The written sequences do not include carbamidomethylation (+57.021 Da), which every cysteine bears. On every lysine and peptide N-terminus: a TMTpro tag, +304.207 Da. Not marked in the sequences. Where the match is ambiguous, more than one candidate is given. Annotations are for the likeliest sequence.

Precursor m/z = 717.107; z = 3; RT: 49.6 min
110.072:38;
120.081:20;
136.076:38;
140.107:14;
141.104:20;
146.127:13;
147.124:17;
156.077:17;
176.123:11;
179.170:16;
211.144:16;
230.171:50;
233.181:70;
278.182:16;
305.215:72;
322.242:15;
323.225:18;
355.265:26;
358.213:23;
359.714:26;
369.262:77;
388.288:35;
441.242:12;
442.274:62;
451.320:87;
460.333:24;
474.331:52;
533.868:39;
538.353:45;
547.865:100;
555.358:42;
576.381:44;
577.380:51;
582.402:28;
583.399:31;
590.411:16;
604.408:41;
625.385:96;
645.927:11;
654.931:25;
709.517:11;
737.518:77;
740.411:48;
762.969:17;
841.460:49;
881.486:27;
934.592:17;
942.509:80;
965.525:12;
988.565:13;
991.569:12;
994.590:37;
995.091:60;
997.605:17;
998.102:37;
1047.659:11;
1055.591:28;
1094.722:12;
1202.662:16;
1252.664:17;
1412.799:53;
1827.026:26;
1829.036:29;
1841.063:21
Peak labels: [(451.320, "y1 +K"), (538.353, "y2 +S"), (625.385, "y3 +S"), (740.411, "y4 +D"), (841.460, "y5 +T"), (942.509, "y6 +T"), (1055.591, "y7 +I"), (1202.662, "y8 +F"), (1412.799, "y10 +PL"), (737.518, "b1 +K"), (369.262, "b1²⁺"), (474.331, "b3²⁺ +PL"), (1094.722, "b4 +F"), (547.865, "b4²⁺"), (604.408, "b5²⁺ +I"), (654.931, "b6²⁺ +T"), (762.969, "b8²⁺ +TD"), (645.927, "b6-H2O²⁺"), (709.517, "a1"), (211.144, "int. PL"), (358.213, "int. PLF"), (120.081, "imm F"), (305.215, "cleaved tag")]
Candidates:
1. KPLFITTDSSK (confidence 99%)
Monoisotopic mass: 2148.2976 Da
Backbone bonds with an ion: 9 of 10
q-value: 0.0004
Source protein: Lysine-specific demethylase 3B (KDM3B, Q7LBC6)
Observed mass: 2148.299 Da
Order not shown by the fragments: P2-L3

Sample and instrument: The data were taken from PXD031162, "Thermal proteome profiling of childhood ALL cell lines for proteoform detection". Organism of origin: Homo sapiens. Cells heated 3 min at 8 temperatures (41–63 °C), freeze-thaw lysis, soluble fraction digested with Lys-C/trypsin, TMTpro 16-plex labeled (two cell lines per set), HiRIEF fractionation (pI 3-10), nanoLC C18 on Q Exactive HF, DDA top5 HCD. Recorded for this sample: material: cells; health: childhood B cell precursor acute lymphoblastic leukemia; extract: soluble protein after heat treatment; fraction: 55. The proteins had been digested by trypsin. Tandem mass spectra were obtained on Q Exactive HF by means of HCD fragmentation.